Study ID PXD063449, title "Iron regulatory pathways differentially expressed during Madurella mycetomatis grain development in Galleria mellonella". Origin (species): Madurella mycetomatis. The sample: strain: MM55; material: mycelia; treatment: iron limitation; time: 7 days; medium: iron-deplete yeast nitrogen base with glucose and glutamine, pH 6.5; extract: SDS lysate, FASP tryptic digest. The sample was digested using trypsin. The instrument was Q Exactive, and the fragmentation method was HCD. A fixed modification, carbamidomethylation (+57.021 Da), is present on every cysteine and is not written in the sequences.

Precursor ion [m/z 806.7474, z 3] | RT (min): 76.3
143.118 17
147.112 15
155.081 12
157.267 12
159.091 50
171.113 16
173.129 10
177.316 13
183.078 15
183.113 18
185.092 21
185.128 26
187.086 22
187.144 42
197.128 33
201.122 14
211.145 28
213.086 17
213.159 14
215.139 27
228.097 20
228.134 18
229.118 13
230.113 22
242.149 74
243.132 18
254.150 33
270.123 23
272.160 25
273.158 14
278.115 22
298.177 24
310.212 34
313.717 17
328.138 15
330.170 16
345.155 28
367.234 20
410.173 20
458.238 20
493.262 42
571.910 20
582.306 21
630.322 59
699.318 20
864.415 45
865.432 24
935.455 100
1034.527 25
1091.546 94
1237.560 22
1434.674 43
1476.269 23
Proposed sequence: GALATWGLTIDDLGVASFHGTSTK (prob. 90%)
Chemical formula: C108H168N28O35
Mass error: -1.0 ppm
Cleavages seen: 9 of 23
Protein's organism: Madurella mycetomatis
Stretches of unproven order: G1-L3, A4-I10, D11-L13, S17-F18, G20-T23
Peak labels: 147.112 is y1 | 159.091 is Imm-W | 228.134 is GVA internal | 242.149 is b3 | 254.150 is GLT-H2O internal | 272.160 is GLT internal | 345.155 is TWG internal | 458.238 is TWGL internal | 493.262 is y5 | 582.306 is b6-H2O | 630.322 is y6 | 864.415 is y8 | 935.455 is y9 | 1034.527 is y10 | 1091.546 is y11 | 1434.674 is y14